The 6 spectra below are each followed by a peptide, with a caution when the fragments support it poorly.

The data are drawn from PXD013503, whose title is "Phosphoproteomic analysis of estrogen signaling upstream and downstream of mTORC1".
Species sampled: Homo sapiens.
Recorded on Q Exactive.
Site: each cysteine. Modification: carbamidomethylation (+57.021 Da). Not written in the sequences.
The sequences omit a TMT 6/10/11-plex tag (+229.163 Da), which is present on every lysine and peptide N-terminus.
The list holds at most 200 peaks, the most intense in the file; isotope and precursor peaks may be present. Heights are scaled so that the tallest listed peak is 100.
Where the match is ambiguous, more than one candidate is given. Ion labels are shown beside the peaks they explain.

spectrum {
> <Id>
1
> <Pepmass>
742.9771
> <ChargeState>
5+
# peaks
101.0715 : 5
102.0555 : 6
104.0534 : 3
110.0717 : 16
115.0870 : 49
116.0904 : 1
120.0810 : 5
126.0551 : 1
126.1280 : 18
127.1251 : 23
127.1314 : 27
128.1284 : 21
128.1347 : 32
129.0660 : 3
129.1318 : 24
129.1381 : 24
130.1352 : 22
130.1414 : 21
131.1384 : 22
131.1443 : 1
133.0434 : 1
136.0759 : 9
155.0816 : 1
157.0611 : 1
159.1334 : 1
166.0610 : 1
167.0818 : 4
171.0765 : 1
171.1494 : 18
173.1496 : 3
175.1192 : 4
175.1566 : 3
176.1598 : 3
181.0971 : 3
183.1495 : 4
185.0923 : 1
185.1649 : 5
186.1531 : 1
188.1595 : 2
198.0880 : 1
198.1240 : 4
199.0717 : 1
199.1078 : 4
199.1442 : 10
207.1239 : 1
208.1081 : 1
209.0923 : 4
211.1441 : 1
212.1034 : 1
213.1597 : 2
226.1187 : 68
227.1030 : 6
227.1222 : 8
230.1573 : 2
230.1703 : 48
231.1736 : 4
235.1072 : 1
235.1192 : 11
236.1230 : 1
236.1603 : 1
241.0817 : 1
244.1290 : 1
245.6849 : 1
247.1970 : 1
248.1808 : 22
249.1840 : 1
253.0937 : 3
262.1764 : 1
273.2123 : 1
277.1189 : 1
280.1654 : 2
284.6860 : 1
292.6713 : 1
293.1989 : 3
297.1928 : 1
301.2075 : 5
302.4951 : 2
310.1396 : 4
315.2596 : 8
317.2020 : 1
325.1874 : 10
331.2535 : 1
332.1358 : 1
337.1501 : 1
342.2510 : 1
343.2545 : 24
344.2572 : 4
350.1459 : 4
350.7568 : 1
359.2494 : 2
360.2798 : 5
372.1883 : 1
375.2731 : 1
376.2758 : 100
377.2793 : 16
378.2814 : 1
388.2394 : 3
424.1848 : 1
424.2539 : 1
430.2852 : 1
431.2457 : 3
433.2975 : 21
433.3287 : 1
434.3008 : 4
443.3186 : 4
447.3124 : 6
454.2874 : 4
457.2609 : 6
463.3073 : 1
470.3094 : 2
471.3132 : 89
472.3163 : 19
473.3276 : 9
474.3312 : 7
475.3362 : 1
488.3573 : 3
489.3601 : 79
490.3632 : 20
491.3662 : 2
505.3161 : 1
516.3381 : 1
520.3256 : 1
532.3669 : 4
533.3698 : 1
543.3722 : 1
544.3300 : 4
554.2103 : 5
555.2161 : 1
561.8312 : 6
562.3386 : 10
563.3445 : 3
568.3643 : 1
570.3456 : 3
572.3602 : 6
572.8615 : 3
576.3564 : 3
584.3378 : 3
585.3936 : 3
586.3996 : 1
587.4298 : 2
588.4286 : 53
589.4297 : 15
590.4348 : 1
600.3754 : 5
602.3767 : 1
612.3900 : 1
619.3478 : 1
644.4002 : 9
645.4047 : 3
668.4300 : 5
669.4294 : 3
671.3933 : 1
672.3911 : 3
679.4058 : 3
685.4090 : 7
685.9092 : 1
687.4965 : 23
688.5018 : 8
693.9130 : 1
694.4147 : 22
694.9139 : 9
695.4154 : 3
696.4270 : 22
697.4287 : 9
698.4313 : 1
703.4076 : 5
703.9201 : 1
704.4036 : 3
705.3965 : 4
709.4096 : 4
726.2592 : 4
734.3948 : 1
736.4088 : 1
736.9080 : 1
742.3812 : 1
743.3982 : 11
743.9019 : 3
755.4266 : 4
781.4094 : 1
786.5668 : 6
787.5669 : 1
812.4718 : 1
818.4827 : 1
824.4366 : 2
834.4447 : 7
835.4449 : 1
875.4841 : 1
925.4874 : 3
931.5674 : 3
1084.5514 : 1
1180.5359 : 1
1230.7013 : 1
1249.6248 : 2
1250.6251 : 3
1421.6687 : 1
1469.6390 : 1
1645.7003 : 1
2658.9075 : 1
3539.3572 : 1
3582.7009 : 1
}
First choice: not identified

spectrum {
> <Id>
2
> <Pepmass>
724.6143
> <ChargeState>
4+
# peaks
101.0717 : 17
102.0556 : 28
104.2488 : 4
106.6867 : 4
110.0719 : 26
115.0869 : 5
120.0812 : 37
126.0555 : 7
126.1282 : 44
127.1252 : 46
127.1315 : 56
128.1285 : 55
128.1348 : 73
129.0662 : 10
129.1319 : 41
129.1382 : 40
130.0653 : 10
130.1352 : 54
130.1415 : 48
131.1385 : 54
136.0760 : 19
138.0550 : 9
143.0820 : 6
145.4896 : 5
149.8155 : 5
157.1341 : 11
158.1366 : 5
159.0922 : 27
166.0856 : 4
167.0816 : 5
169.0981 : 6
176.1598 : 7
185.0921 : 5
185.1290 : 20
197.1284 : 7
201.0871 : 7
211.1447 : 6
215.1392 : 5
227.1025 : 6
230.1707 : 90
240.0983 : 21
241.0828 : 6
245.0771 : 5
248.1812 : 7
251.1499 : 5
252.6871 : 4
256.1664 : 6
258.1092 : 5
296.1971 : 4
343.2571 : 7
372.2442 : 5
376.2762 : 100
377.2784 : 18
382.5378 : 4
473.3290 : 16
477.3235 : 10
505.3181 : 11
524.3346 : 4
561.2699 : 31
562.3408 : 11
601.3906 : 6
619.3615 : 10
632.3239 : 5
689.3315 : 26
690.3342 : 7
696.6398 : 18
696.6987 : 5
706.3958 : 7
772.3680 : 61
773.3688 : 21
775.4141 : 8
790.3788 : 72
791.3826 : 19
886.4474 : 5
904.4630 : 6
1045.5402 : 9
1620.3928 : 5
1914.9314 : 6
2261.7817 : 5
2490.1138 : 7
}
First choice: none found

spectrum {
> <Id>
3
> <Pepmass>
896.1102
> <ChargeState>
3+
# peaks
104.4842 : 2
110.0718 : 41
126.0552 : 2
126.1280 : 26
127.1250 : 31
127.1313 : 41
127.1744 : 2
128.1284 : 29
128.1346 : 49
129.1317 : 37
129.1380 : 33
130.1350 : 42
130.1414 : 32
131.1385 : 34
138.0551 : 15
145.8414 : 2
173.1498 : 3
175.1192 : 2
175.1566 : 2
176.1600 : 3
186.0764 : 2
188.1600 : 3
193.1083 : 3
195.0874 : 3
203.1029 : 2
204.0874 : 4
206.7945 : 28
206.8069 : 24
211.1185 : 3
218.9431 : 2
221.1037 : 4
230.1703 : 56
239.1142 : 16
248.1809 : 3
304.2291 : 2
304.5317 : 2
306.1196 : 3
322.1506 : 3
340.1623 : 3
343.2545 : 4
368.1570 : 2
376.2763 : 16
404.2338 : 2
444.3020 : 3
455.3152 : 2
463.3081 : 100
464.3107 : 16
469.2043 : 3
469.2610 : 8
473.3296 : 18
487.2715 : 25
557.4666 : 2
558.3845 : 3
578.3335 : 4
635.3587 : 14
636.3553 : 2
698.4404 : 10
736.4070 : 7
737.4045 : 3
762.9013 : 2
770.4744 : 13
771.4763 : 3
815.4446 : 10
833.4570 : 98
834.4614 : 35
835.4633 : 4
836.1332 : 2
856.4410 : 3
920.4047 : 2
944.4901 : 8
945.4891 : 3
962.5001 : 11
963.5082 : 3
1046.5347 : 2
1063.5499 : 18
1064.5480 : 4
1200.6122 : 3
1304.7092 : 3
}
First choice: no reliable match

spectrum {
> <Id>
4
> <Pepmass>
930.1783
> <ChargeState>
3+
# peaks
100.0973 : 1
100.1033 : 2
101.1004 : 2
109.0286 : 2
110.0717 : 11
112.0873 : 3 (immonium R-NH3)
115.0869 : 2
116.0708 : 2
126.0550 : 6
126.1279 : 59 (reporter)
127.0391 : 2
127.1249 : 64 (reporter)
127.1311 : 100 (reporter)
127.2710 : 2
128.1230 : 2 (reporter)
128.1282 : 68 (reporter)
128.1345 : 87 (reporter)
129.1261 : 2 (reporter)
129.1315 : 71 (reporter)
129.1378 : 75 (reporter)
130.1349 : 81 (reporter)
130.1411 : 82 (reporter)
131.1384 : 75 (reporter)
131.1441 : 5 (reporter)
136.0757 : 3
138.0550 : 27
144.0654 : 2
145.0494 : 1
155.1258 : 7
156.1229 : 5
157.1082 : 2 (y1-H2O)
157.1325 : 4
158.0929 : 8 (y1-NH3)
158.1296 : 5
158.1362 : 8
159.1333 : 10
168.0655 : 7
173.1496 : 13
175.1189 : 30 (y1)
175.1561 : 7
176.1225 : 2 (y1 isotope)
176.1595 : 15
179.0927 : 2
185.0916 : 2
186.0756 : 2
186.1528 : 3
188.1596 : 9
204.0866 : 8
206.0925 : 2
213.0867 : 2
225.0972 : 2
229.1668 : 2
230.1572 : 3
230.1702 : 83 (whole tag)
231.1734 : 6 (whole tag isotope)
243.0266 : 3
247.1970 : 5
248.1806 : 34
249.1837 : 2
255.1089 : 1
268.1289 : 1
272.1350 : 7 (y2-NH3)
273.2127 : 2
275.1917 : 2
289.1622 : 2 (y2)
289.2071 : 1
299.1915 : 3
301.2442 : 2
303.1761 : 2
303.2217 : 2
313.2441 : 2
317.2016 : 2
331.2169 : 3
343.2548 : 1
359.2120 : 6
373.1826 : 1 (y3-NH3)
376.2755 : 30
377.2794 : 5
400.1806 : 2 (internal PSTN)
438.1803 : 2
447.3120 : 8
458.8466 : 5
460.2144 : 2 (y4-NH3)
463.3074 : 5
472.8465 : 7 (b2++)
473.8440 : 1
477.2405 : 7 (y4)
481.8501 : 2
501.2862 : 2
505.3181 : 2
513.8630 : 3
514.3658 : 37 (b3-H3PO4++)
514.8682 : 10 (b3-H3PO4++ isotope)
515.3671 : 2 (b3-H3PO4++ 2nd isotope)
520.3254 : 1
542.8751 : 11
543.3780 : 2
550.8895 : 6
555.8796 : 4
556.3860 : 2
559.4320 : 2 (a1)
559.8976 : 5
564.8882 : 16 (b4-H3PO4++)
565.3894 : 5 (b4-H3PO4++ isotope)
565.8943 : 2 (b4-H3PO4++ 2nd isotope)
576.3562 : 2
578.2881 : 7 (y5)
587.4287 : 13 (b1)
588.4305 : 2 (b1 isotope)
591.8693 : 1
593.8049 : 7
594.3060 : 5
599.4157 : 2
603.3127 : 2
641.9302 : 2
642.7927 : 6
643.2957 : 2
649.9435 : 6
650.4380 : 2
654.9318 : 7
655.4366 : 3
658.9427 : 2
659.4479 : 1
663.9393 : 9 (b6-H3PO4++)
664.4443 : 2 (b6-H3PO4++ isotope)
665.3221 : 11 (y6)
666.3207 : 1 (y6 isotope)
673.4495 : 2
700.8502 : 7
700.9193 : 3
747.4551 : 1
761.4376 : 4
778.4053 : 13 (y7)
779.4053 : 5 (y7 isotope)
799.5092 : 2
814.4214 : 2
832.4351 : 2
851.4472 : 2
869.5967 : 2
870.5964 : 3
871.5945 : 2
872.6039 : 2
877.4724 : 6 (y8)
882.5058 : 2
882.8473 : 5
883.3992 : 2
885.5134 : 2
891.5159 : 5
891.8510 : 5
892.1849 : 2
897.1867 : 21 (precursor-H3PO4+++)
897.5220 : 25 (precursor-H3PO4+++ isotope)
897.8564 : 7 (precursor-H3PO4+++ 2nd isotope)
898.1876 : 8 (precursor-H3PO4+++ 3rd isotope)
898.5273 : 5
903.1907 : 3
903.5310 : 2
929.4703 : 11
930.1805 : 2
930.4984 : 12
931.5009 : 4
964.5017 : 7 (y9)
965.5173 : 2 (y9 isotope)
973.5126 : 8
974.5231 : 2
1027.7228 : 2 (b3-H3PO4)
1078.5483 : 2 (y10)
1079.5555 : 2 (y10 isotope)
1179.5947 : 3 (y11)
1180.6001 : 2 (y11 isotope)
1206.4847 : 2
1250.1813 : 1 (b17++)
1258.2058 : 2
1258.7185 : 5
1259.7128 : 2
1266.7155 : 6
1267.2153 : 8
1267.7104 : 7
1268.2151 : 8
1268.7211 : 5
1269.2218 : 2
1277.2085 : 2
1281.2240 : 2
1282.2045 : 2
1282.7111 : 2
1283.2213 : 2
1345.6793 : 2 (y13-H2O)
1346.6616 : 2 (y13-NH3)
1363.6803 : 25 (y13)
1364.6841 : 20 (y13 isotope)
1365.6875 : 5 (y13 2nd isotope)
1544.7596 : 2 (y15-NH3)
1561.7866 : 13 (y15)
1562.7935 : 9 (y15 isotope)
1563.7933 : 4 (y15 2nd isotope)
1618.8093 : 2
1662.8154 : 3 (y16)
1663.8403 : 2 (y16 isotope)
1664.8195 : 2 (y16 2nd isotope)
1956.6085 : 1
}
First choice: KKT[Phospho]TPTPSTNSVLSTSTNR via the M+1 peak
Confidence: 0.70
Competing matches: KKTT[Phospho]PTPSTNSVLSTSTNR via the M+1 peak, 0.25
Localization is not certain.

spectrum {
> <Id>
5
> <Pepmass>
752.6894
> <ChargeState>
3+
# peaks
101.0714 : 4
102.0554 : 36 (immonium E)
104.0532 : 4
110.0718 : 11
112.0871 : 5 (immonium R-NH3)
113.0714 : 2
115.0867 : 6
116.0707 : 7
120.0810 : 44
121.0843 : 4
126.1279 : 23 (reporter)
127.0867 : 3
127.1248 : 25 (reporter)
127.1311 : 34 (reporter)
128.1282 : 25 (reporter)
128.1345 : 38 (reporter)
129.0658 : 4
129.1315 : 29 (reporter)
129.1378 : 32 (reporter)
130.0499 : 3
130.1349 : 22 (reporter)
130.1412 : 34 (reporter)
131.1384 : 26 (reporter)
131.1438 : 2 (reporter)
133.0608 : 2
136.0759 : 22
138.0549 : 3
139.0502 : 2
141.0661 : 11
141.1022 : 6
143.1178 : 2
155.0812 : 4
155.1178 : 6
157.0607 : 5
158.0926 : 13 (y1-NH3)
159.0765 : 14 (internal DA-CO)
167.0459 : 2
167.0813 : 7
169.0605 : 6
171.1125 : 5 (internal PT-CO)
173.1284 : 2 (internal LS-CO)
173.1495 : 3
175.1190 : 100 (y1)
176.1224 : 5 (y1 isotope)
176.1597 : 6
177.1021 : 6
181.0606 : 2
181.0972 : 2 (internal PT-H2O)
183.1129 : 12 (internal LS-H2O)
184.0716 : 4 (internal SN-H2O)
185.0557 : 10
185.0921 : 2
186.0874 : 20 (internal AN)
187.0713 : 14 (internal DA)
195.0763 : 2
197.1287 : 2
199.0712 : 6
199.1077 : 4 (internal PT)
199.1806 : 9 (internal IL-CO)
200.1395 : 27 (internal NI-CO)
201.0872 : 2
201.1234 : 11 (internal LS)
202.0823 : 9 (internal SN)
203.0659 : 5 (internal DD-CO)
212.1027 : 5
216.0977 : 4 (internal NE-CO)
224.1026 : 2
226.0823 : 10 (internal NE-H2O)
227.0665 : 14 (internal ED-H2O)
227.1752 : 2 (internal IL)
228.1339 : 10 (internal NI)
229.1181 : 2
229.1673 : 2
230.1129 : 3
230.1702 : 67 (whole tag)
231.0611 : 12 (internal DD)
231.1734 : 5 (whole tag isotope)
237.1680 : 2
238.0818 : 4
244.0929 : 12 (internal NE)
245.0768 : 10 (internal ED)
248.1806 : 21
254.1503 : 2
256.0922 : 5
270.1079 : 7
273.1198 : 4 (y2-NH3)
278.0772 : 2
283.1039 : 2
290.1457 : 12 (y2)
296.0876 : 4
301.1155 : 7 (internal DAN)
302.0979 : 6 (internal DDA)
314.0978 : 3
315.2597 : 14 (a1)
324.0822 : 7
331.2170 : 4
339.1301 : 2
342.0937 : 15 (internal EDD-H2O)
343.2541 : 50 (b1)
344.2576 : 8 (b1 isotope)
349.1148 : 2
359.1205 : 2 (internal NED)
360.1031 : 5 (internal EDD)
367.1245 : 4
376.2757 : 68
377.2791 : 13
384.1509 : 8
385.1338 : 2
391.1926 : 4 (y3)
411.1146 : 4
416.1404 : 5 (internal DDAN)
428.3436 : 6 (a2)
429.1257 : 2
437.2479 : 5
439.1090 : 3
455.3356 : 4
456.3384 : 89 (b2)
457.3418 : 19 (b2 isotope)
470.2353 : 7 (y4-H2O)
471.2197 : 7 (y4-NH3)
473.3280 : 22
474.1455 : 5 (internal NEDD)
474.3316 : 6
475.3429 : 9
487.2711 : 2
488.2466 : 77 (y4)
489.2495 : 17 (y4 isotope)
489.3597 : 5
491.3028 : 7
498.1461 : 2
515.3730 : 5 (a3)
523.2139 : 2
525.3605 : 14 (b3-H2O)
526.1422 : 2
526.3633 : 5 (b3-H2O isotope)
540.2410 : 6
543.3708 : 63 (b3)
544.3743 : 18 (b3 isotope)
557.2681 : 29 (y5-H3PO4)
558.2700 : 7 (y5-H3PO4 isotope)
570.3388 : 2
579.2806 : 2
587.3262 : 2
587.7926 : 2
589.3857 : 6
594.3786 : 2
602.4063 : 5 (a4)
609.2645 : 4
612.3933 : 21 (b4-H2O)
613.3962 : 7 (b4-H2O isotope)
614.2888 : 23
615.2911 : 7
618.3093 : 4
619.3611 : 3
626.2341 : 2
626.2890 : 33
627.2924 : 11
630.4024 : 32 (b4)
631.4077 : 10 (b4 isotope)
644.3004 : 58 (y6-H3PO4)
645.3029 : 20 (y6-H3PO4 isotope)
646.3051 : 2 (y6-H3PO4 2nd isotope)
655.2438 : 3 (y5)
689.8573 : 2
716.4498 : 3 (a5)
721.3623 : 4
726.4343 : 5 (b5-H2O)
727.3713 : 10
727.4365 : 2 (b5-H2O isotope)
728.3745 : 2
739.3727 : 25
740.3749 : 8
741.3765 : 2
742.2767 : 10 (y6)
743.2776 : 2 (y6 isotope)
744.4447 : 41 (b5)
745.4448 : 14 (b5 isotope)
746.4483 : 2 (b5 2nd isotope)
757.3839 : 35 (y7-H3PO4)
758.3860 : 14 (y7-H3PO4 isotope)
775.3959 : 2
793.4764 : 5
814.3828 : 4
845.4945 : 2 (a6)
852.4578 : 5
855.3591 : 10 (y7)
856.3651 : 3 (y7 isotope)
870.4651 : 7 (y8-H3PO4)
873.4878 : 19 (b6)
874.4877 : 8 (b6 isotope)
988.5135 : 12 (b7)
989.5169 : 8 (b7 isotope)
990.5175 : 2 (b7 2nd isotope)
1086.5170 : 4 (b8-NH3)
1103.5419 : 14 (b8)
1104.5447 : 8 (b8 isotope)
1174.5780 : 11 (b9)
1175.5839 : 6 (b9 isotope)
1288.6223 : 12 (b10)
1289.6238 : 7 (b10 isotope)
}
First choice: LLSSNEDDANILSS[Phospho]PTDR
Confidence: 0.98
Competing matches: none in contention
Error: -2.6 ppm; Bond coverage: 17 of 17; Order taken from the database: none

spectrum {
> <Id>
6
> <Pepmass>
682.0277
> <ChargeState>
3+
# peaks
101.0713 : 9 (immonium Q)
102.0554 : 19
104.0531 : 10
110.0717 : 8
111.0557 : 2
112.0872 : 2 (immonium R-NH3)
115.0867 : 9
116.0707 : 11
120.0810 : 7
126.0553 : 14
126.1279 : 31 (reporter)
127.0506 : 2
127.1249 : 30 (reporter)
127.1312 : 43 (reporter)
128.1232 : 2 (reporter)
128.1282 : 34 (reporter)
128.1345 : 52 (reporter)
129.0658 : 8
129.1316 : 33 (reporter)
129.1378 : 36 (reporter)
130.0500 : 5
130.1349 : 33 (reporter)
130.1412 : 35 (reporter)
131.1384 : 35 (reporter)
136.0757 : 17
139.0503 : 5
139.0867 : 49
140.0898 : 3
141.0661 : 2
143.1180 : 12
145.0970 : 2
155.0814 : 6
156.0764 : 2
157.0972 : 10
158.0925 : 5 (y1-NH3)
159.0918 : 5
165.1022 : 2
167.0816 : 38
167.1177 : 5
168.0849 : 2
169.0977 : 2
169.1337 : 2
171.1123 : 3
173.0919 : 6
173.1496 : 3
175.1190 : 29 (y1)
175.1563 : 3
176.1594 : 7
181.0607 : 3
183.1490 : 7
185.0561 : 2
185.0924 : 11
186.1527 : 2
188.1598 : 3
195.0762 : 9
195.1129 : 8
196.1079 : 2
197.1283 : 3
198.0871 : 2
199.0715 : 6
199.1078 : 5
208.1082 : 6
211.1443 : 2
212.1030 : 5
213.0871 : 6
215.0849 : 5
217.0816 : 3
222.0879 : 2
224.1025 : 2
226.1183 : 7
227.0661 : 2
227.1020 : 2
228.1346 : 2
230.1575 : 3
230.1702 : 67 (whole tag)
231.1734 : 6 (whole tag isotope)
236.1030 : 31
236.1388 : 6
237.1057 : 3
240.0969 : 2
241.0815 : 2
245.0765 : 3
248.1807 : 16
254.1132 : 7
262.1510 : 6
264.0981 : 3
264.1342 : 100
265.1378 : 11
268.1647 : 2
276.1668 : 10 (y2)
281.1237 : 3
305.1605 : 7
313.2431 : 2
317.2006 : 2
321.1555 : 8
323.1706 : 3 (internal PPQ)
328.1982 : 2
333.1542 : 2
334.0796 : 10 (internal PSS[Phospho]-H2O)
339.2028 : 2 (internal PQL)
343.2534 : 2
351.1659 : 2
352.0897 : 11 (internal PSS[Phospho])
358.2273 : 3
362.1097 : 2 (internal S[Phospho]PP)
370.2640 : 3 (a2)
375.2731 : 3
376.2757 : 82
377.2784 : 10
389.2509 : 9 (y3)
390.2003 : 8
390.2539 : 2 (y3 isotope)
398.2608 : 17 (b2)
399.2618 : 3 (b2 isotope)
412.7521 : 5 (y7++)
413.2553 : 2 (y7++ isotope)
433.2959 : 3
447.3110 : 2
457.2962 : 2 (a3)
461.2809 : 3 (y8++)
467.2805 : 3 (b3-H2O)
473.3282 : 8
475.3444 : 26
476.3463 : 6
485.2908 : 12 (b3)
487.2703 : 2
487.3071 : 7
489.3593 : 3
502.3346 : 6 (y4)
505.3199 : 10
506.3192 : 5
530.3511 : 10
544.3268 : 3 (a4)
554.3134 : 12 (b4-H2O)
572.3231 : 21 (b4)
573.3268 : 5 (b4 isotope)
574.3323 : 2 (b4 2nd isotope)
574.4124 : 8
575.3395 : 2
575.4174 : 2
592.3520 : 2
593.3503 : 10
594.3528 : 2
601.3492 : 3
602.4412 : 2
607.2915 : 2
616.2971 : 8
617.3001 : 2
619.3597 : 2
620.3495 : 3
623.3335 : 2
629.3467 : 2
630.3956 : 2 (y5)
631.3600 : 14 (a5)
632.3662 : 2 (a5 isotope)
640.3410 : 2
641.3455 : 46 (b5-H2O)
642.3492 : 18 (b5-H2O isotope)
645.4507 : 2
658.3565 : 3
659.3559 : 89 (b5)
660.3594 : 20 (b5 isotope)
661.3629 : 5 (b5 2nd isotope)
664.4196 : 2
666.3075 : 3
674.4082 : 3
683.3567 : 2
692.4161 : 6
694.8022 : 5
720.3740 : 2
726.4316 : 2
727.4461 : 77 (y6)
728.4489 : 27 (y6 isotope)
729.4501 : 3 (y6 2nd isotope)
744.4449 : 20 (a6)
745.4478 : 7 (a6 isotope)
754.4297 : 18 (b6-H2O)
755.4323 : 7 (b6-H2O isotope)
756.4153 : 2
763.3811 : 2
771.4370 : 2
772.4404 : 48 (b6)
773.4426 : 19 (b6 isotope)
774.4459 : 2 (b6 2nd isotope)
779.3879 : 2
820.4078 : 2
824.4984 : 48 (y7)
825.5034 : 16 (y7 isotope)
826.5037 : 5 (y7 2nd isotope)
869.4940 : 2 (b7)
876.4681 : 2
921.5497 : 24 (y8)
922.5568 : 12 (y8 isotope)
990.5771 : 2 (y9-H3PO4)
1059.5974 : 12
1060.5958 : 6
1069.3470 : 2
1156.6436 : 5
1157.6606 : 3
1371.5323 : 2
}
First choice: PASSSLPSS[Phospho]PPPQLLTR
Confidence: 0.75
Competing matches: PASSSLPS[Phospho]SPPPQLLTR, 0.20
Localization is not certain.